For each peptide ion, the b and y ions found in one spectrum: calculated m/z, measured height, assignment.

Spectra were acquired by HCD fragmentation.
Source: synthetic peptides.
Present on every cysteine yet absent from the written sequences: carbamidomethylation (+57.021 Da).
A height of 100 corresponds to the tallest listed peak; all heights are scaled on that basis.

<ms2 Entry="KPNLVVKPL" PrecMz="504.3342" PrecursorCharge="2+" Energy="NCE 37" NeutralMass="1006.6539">
<mass>226.155 229.155 340.198 357.250 438.787 440.287 453.282 456.318 552.350 555.386 651.419 779.514 879.566</mass>
<y>9 100 3 7 3 2 7 2 19 2 17 6 1</y>
<ann>"b_2" "y_2" "b_3" "y_3" "b_8 2+" "y_8 2+" "b_4" "y_4" "b_5" "y_5" "b_6" "b_7" "y_8"</ann>
</ms2>

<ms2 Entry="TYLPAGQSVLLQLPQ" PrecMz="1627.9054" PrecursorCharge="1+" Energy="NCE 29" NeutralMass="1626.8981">
<mass>244.129 546.292 731.372 818.404 917.473 1030.557 1143.641 1271.699 1384.783</mass>
<y>19 23 25 28 41 88 53 96 100</y>
<ann>"y_2" "b_5" "b_7" "b_8" "b_9" "b_10" "b_11" "b_12" "b_13"</ann>
</ms2>

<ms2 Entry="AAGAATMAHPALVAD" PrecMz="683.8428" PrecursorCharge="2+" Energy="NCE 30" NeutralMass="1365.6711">
<mass>143.081 200.103 205.082 271.140 342.177 397.214 585.324 722.383 782.361 793.420 924.461 1025.508 1096.546 1162.604 1167.583 1224.604</mass>
<y>53 100 58 83 23 7 46 17 21 26 30 72 55 20 13 30</y>
<ann>"b_2" "b_3" "y_2" "b_4" "b_5" "y_8 2+" "y_6" "y_7" "b_9" "y_8" "y_9" "y_10" "y_11" "b_13" "y_12" "y_13"</ann>
</ms2>

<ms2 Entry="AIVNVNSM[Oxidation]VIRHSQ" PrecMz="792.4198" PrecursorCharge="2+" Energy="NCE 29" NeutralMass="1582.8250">
<mass>147.076 185.128 234.108 284.197 371.167 398.240 487.248 497.308 527.268 544.269 593.803 607.340 611.351 640.353 650.825 675.869 698.383 700.359 719.385 739.421 756.901 845.419 886.456 944.487 973.488 1087.531 1186.600 1213.672 1300.643 1350.731 1399.711</mass>
<y>7 94 15 35 28 56 3 32 67 12 19 4 5 35 61 12 5 91 31 20 8 3 15 4 34 100 26 18 40 5 13</y>
<ann>"y_1" "b_2" "y_2" "b_3" "y_3" "b_4" "y_8 2+" "b_5" "y_4" "y_9 2+" "y_10 2+" "b_11 2+" "b_6" "y_5" "y_11 2+" "b_12 2+" "b_7" "y_12 2+" "b_13 2+" "y_6" "y_13 2+" "b_8" "y_7" "b_9" "y_8" "y_9" "y_10" "b_11" "y_11" "b_12" "y_12"</ann>
</ms2>

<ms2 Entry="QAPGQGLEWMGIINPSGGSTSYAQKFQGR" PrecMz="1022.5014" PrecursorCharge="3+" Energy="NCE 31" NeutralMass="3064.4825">
<mass>175.119 200.103 232.140 297.156 318.185 360.199 482.236 507.267 635.362 665.331 693.842 737.358 763.421 785.884 834.458 842.906 899.448 984.500 997.521 1050.021 1084.553 1143.060 1155.525 1185.601 1207.582 1272.633 1329.655 1386.676 1433.701 1473.708 1570.761 1684.804</mass>
<y>29 25 22 8 8 28 11 43 20 9 17 9 27 100 36 36 29 21 43 12 29 15 8 19 13 16 16 35 17 19 68 24</y>
<ann>"y_1" "b_2" "y_2" "b_3" "y_5 2+" "y_3" "b_5" "y_4" "y_5" "y_12 2+" "y_13 2+" "y_14 2+" "y_6" "y_15 2+" "y_7" "y_16 2+" "y_17 2+" "y_19 2+" "y_8" "y_20 2+" "y_9" "y_21 2+" "b_11" "y_10" "y_22 2+" "y_11" "y_12" "y_13" "y_27 2+" "y_14" "y_15" "y_16"</ann>
</ms2>

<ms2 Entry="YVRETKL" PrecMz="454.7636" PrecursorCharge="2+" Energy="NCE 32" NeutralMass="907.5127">
<mass>132.102 260.197 263.139 361.245 373.232 389.216 419.240 548.283 646.388 649.330 745.457 777.425</mass>
<y>52 20 19 10 4 29 32 52 38 100 29 94</y>
<ann>"y_1" "y_2" "b_2" "y_3" "y_6 2+" "b_6 2+" "b_3" "b_4" "y_5" "b_5" "y_6" "b_6"</ann>
</ms2>

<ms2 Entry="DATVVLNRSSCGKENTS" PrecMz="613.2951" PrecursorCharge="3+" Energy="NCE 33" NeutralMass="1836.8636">
<mass>106.050 187.071 207.098 288.119 321.140 387.187 450.183 486.256 563.251 578.278 620.273 635.299 676.815 726.349 775.883 795.330 826.407 882.362 969.394 1239.538</mass>
<y>7 34 6 41 3 13 3 4 4 3 23 5 57 100 32 3 15 1 2 1</y>
<ann>"y_1" "b_2" "y_2" "b_3" "y_3" "b_4" "y_4" "b_5" "y_10 2+" "y_5" "y_11 2+" "y_6" "y_12 2+" "y_13 2+" "y_14 2+" "y_7" "y_15 2+" "y_8" "y_9" "y_11"</ann>
</ms2>

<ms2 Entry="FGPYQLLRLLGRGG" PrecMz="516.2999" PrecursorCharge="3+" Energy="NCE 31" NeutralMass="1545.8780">
<mass>205.097 346.183 364.730 421.272 459.267 477.814 541.843 572.352 623.375 671.901 700.412</mass>
<y>11 4 4 7 2 14 42 2 52 77 100</y>
<ann>"b_2" "y_4" "y_7 2+" "y_8 2+" "y_5" "y_9 2+" "y_10 2+" "y_6" "y_11 2+" "y_12 2+" "y_13 2+"</ann>
</ms2>

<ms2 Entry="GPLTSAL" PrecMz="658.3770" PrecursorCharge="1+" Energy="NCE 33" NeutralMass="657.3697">
<mass>132.102 155.081 203.139 268.166 290.171 369.213 391.219 456.245 527.282</mass>
<y>8 100 44 78 10 79 32 28 39</y>
<ann>"y_1" "b_2" "y_2" "b_3" "y_3" "b_4" "y_4" "b_5" "b_6"</ann>
</ms2>

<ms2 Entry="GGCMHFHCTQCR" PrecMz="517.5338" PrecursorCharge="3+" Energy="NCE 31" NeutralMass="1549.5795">
<mass>115.050 175.119 275.081 335.150 362.647 414.157 431.176 463.208 504.711 543.180 564.256 573.240 638.760 690.249 718.776 724.286 747.286 827.308 861.345 1008.414 1145.473</mass>
<y>21 25 42 22 18 10 43 34 38 9 68 84 84 10 56 100 9 12 55 32 8</y>
<ann>"b_2" "y_1" "b_3" "y_2" "y_5 2+" "b_7 2+" "y_6 2+" "y_3" "y_7 2+" "b_5" "y_4" "y_8 2+" "y_9 2+" "b_6" "y_10 2+" "y_5" "y_11 2+" "b_7" "y_6" "y_7" "y_8"</ann>
</ms2>